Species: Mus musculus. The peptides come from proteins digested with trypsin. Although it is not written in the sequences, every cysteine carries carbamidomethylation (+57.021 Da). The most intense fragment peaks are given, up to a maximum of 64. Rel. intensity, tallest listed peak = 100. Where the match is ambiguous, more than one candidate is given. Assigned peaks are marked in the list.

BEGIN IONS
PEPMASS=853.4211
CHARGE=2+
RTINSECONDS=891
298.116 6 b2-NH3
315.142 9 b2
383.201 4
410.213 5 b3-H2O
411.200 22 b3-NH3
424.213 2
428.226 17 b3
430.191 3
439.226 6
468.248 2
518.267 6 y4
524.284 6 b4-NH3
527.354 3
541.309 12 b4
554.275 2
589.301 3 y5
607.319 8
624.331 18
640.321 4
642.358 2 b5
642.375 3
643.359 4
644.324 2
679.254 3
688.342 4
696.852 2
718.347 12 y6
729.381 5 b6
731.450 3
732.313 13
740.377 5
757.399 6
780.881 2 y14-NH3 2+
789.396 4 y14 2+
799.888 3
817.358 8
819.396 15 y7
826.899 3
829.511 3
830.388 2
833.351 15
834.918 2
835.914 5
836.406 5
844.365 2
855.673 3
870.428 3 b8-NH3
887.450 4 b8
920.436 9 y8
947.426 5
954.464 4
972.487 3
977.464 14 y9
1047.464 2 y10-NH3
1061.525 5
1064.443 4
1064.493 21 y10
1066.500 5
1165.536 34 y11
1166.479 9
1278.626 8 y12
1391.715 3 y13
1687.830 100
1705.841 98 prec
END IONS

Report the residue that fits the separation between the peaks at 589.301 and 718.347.
Delta = 129.046; match: glutamate (E) (residue mass 129.043).

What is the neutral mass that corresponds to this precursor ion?
Neutral mass: 1704.828 Da; formula: (m/z − 1.00728) × 2.

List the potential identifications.
* QWLLTSGTTEANAWK - high

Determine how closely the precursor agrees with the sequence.
The calculated value is m/z 853.4308, and the resulting error is -11.4 ppm.